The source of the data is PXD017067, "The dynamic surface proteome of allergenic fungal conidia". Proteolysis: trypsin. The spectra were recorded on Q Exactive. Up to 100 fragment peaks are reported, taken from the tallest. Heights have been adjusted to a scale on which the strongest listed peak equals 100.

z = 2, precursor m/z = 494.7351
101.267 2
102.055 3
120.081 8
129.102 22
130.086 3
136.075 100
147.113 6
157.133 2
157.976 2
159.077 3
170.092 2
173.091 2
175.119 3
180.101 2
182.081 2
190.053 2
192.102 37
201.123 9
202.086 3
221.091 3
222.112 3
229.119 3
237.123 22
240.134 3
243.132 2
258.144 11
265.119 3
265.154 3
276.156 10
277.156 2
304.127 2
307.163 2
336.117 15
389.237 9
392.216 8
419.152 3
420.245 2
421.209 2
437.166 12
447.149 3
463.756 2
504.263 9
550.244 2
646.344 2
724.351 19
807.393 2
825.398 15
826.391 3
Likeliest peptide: YTGYDIEK
Reliability: confident
Calculated monoisotopic mass: 987.4549 Da; Matched intensity: 73%; Bond coverage: 6 of 7; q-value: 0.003; Measured neutral mass: 987.456 Da; Residues whose order the peaks leave open: G3-Y4
Ion assignments: 136.075: Y immonium, 237.123: a2, 129.102: y1-H2O, 724.351: y6, 336.117: GYD internal, 825.398: y7, 437.166: TGYD internal, 258.144: y2-H2O, 276.156: y2, 504.263: y4, 389.237: y3, 201.123: DI-CO internal, 147.113: y1, 102.055: E immonium, 265.119: b2, 221.091: GY internal, 130.086: y1-NH3, 159.077: TG internal, 229.119: DI internal, 807.393: y7-H2O, 243.132: IE internal, 304.127: b3-H2O